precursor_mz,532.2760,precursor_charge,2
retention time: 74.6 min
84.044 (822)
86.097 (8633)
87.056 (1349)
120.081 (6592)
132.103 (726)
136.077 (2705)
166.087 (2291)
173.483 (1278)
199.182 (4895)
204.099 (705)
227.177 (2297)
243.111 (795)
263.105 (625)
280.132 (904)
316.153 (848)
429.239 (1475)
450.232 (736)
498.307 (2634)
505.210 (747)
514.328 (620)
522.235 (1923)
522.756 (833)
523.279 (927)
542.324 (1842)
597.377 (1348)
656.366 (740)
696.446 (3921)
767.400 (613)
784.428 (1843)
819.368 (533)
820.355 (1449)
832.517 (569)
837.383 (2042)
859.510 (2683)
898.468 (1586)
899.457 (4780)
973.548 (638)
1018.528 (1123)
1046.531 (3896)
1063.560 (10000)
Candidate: LISDLNQNF - 99%
PTMs: none | Molecular formula: C47H74N12O16 | Matched intensity: 55% | Protein: Protocadherin Fat 4 (FAT4, Q6V0I7) | Species: Homo sapiens | Stretches of unproven order: S3-D4
Marked peaks:
166.087  y1
280.132  y2
522.235  y4
837.383  y7
227.177  b2
429.239  b4
542.324  b5
656.366  b6
784.428  b7
898.468  b8
263.105  y2-NH3
505.210  y4-NH3
819.368  y7-H2O
820.355  y7-NH3
767.400  b7-NH3
199.182  a2
514.328  a5
523.279  precursor-H2O^2+
243.111  internal NQ
316.153  internal ISD
84.044  imm Q-NH3
86.097  imm L/I
87.056  imm N
120.081  imm F

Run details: The sample analysed here came from Homo sapiens. Digestion: none; peptides measured without protease treatment. The instrument used was Orbitrap Fusion.